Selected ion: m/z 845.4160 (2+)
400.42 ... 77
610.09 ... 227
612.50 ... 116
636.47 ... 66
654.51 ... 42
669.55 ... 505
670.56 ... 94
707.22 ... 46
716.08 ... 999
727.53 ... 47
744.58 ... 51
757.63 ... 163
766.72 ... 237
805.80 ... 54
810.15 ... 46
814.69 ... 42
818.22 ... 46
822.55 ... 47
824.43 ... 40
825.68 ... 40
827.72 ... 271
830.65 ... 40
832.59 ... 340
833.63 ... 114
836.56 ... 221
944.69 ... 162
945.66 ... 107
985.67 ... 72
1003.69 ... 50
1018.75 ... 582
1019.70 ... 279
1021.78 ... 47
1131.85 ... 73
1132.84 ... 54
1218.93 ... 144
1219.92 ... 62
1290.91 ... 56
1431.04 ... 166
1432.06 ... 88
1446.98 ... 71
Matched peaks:
- y3 +RPK, 400.42
- y5 +PD, 612.50
- y6 +G, 669.55
- y7 +Y, 832.59
- y8 +W, 1018.75
- y9 +I, 1131.85
- y10 +S, 1218.93
- y10²⁺, 610.09
- y12 +PD, 1431.04
- y12²⁺, 716.08
- y13²⁺ +T, 766.72
- y14²⁺ +S, 810.15
- b9, 1021.78
- b12 +GPD, 1290.91
- b13 +R, 1446.98
- y7-H2O, 814.69
- y12-H2O²⁺, 707.22
- y13-H2O²⁺, 757.63
- b7-H2O, 654.51
- b9-H2O, 1003.69
- a8, 830.65
- p-H2O²⁺, 836.56
- y6+i, 670.56
- y7+i, 833.63
- y8+i, 1019.70
- y9+i, 1132.84
- y10+i, 1219.92
- y12+i, 1432.06
Proposed sequence: ASTPDSIWYGPDRPK
Conf.: 99%
Close rivals: none
Modifications: none; Molecular formula: C76H112N20O24; Calculated monoisotopic mass: 1688.8158 Da; Precursor error: +1.0 ppm; Explained intensity: 83%; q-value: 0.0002

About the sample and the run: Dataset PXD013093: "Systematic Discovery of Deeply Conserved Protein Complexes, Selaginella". Sampled organism(s): Selaginella moellendorffii. Recorded for this sample: run type: fraction series; material: green tissue; extract: native protein extract, size exclusion chromatography; fraction: SEC fraction 03. Proteins were cut into peptides with trypsin. The instrument used was Orbitrap Fusion Lumos. Fragment masses are of low resolution, good to about 0.5 m/z.